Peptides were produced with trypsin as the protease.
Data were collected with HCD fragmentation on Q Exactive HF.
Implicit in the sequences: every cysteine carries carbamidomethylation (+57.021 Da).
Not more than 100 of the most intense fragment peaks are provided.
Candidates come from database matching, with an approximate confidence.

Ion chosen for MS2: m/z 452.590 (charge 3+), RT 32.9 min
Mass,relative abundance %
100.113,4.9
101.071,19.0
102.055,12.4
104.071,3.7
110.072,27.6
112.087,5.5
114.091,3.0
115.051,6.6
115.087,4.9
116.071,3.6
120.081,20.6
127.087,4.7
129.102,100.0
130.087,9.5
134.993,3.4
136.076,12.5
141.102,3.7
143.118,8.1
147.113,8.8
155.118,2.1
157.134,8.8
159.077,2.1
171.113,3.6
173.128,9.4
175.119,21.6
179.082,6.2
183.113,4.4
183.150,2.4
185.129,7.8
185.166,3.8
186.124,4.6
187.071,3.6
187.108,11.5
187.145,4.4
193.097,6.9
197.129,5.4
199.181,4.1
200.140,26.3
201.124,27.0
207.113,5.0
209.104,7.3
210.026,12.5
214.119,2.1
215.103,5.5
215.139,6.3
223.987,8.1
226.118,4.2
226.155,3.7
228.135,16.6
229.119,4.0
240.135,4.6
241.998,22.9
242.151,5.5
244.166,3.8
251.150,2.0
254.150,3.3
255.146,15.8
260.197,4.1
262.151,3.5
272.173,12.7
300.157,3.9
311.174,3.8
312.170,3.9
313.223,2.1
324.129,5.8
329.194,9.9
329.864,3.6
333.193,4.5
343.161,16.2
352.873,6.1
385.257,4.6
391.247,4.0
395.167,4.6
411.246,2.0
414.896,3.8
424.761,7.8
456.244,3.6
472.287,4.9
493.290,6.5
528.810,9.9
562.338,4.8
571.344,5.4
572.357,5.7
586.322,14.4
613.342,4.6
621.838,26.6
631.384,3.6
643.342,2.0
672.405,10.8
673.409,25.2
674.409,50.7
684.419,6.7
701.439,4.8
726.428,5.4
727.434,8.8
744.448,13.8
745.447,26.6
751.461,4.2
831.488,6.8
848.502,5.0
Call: IADAHFIGIRSR - very high, 99%
Share of listed intensity explained: 21%
Ion assignments:
mz,ion
110.072,Imm-H
112.087,Imm-R-NH3
120.081,Imm-F
157.134,a2
175.119,y1
185.129,b2
262.151,y2
300.157,b3
352.873,y9³⁺
414.896,y11³⁺
424.761,y7²⁺
493.290,y8²⁺
528.810,y9²⁺
586.322,y10²⁺
621.838,y11²⁺
684.419,y6-NH3
701.439,y6
831.488,y7-NH3
848.502,y7